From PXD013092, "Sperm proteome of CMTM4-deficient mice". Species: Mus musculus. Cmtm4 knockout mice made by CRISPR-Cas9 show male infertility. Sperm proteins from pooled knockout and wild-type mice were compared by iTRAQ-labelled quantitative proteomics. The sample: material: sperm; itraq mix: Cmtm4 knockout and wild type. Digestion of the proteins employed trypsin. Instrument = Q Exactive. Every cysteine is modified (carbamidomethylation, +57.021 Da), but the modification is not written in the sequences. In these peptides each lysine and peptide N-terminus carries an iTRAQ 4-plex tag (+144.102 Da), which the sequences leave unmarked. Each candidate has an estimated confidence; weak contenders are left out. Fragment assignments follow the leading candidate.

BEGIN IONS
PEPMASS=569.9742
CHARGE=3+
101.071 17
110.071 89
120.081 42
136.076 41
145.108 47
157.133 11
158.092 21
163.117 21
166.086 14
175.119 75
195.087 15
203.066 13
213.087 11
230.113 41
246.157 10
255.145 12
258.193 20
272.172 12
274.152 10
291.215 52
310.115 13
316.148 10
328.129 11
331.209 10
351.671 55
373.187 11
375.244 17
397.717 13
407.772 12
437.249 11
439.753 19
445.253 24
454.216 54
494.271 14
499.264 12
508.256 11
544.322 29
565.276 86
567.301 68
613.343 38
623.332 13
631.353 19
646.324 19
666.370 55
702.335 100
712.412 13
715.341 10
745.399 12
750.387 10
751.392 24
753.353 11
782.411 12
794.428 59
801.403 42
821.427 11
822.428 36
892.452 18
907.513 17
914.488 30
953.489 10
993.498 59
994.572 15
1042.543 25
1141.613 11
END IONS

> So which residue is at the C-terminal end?
Arginine, i.e. R.

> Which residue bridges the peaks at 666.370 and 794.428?
A difference of 128.058 is observed; it matches glutamine (Q), residue mass 128.059.

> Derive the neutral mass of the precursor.
1706.901 Da [(m/z − 1.00728) × 3].

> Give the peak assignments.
[(175.119, "y1 +R"), (508.256, "y4 +MTT"), (565.276, "y5 +G"), (702.335, "y6 +H"), (351.671, "y6++"), (801.403, "y7 +V"), (914.488, "y8 +L"), (1042.543, "y9 +Q"), (1141.613, "y10 +V"), (454.216, "b3 +HGD"), (567.301, "b4 +I"), (666.370, "b5 +V"), (794.428, "b6 +Q"), (397.717, "b6++"), (907.513, "b7 +L"), (158.092, "y1-NH3"), (445.253, "b7-H2O++"), (195.087, "int(HG)"), (101.071, "imm Q"), (110.071, "imm H"), (145.108, "whole tag")]

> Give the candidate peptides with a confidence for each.
HGDIVQLVHGMTTR (confident, 99%)